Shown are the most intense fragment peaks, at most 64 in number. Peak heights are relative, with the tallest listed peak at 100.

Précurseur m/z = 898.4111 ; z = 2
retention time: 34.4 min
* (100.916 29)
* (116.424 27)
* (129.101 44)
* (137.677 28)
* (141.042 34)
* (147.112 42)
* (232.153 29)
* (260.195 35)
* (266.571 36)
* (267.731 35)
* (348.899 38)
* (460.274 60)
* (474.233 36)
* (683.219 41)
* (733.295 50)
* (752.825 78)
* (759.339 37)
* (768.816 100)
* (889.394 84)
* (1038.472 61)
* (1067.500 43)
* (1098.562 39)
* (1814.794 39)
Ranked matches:
1) KYAEEHGYGDADEAIK	90%
Elemental formula: C78H114N20O29; Theoretical neutral mass: 1794.8061 Da; From protein: ThiC-associated domain-containing protein (AXG93_1278s1140, A0A176WS42); Position in protein: 589-604; Species: Marchantia polymorpha; Precursor neutral mass: 1794.808 Da; Residues whose order the peaks leave open: K1-Y2, A3-H6, G7-D12
Fragment matches:
* (100.916 29) = n/a
* (116.424 27) = n/a
* (129.101 44) = y1-H2O
* (137.677 28) = n/a
* (141.042 34) = n/a
* (147.112 42) = y1
* (232.153 29) = n/a
* (260.195 35) = y2
* (266.571 36) = n/a
* (267.731 35) = n/a
* (348.899 38) = n/a
* (460.274 60) = y4
* (474.233 36) = b4-H2O
* (683.219 41) = n/a
* (733.295 50) = b13++
* (752.825 78) = y14++
* (759.339 37) = n/a
* (768.816 100) = b14++
* (889.394 84) = precursor-H2O++
* (1038.472 61) = y10
* (1067.500 43) = n/a
* (1098.562 39) = n/a
* (1814.794 39) = n/a

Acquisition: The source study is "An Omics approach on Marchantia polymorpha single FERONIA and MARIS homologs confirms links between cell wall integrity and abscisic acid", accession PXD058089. The specimen is from Marchantia polymorpha. Experimental condition: run type: fraction series; material: thallus with rhizoids; pooled conditions: Tak-1, Tak-2, Mpfer-1, Mpmri-1; extract: strong cation exchange fractionation; fraction: SCX fraction 8. The protein sample was treated with trypsin for digestion. MS/MS on Q Exactive Plus, fragmentation by HCD.